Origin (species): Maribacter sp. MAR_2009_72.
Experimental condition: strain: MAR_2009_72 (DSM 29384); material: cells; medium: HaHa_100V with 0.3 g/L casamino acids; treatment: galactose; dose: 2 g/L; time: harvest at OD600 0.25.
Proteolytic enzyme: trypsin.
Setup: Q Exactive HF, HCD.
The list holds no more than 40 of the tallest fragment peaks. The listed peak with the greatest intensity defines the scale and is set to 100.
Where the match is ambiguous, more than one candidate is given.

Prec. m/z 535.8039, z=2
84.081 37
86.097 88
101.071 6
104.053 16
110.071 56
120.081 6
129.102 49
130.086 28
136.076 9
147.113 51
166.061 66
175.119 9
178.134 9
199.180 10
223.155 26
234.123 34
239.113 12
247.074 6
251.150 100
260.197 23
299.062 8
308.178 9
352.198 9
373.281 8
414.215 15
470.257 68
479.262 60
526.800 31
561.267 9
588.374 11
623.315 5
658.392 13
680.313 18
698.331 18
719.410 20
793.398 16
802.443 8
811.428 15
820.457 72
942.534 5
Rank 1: IHTMSQLLK
Confidence: very high
PTMs: none | Calculated mass: 1069.5954 Da | Precursor mass error: -2.0 ppm | Bonds covered: 7 of 8
Peak identities:
84.081 37 immonium K-NH3
86.097 88 immonium L/I
101.071 6 immonium Q
104.053 16 immonium M
110.071 56 immonium H
120.081 6 ?
129.102 49 y1-H2O
130.086 28 y1-NH3
136.076 9 ?
147.113 51 y1
166.061 66 ?
175.119 9 ?
178.134 9 ?
199.180 10 ?
223.155 26 a2
234.123 34 ?
239.113 12 int HT
247.074 6 ?
251.150 100 b2
260.197 23 y2
299.062 8 ?
308.178 9 ?
352.198 9 b3
373.281 8 y3
414.215 15 ?
470.257 68 y8-H2O²⁺
479.262 60 y8²⁺
526.800 31 precursor-H2O²⁺
561.267 9 ?
588.374 11 y5
623.315 5 ?
658.392 13 ?
680.313 18 b6-H2O
698.331 18 b6
719.410 20 y6
793.398 16 b7-H2O
802.443 8 y7-H2O
811.428 15 ?
820.457 72 y7
942.534 5 ?